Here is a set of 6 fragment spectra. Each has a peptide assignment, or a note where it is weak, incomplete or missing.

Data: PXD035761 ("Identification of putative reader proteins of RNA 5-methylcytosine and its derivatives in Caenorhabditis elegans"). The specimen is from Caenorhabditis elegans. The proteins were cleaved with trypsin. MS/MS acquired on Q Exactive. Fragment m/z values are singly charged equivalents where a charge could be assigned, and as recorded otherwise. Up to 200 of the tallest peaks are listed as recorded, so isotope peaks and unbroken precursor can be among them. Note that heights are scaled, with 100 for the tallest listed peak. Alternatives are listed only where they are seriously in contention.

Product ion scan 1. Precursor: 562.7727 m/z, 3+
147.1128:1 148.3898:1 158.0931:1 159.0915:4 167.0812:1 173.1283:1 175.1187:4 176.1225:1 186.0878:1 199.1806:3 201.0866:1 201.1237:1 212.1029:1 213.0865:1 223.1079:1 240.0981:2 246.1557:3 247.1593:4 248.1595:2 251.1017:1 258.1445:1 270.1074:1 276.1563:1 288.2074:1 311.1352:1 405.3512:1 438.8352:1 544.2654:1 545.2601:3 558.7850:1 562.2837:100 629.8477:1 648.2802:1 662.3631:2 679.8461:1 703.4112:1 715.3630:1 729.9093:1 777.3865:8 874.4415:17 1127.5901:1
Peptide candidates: unidentified

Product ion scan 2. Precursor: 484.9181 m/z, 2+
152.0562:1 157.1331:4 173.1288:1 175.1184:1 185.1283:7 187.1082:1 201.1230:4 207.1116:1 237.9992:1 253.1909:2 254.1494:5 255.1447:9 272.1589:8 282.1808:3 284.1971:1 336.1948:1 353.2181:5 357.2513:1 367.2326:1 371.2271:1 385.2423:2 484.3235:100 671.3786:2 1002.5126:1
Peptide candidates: no peptide assigned

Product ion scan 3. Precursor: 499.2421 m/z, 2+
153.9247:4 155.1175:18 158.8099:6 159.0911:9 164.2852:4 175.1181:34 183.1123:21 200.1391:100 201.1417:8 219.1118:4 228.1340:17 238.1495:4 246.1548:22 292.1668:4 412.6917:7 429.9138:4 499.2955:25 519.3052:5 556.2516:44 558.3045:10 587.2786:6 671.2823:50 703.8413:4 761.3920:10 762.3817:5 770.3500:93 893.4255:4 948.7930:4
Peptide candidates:
- NLVDSYMR - more likely than not, 80%
Peak identities: y1 at 175.12; a2 at 200.14; a2 M+1 at 201.14; b2 at 228.13; y4 at 556.25; y5 at 671.28; y6 at 770.35

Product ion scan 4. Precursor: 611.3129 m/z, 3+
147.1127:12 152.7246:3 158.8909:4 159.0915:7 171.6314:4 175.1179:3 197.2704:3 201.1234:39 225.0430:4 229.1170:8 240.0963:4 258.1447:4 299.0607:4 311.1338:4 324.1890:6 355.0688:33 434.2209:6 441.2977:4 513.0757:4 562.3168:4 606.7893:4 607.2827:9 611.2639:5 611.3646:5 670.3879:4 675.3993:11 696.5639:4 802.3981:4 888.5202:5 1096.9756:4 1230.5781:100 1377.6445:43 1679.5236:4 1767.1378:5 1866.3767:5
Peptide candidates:
- EVLLFPAMRPEDGTEK - highly likely, 90%
PTMs: none | Bond coverage: 5 of 15
Peak identities: y1 at 147.11; a2 at 201.12; b2 at 229.12; y2-H2O at 258.14; b3-H2O at 324.19; y4 at 434.22; y11-H2O^2 at 606.79; y11-NH3^2 at 607.28; y14^2 at 802.40; y11 at 1230.58; y12 at 1377.64

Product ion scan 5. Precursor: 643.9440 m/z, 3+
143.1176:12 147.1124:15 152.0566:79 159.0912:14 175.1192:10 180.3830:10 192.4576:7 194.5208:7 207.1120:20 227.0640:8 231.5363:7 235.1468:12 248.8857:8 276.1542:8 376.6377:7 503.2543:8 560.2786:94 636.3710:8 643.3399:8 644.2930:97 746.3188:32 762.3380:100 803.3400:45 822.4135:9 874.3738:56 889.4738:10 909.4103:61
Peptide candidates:
- FRDDLDFM[+15.9949]AGPEEDEK - highly likely, 90%
PTMs: oxidation on M8 | Bond coverage: 7 of 15
Peak identities: y1 at 147.11; y2 at 276.15; y6 at 746.32; b6 at 762.34; y7 at 803.34; y8 at 874.37; b7 at 909.41

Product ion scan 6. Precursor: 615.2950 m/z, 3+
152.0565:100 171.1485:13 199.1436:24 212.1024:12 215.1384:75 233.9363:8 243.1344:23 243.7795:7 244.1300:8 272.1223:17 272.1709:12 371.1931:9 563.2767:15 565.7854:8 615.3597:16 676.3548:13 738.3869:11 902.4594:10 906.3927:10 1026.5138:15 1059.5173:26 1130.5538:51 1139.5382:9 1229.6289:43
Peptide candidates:
- LSEGFNEEYVLSSNQK - about even, 60%
Peak identities: y5 at 563.28; y6 at 676.35; b8 at 906.39